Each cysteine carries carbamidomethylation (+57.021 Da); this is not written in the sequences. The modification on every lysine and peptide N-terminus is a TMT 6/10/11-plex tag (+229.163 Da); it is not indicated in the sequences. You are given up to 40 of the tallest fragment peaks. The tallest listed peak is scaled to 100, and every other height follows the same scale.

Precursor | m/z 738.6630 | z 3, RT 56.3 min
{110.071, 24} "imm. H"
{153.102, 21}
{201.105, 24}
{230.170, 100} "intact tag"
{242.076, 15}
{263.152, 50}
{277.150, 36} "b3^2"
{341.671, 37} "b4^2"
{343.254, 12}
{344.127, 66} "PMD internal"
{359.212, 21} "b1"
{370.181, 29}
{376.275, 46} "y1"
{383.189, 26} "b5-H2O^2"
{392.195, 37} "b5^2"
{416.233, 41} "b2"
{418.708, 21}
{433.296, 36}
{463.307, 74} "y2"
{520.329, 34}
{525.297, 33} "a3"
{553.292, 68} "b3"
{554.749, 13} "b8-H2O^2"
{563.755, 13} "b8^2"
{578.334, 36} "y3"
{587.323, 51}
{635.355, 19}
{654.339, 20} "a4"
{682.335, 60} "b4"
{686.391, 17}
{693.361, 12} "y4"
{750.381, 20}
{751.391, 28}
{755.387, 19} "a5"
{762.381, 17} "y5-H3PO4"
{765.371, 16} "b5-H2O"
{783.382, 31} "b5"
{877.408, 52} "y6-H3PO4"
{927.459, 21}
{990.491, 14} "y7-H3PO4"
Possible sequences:
#1 EGHETPMDIDS(+79.97)DDSK (firm, 99%)
Chemical formula: C82[13C]8H143N20[15N]2O38PS | Intensity explained: 70% | Bond coverage: 10 of 14 | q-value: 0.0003 | Source protein: E3 ubiquitin-protein ligase DTX3L (DTX3L, Q8TDB6) | Position in protein: 522-536 | Taxon: Homo sapiens | Residues whose order the peaks leave open: P6-D8, I9-S11

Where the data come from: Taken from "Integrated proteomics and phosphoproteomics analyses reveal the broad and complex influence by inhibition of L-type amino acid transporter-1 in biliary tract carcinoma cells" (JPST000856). The sample comes from Homo sapiens. Sample conditions: strain: KKU-055; material: biliary tract cancer cells; extract: IMAC phosphopeptide enrichment. Protease used: trypsin. Run on Q Exactive.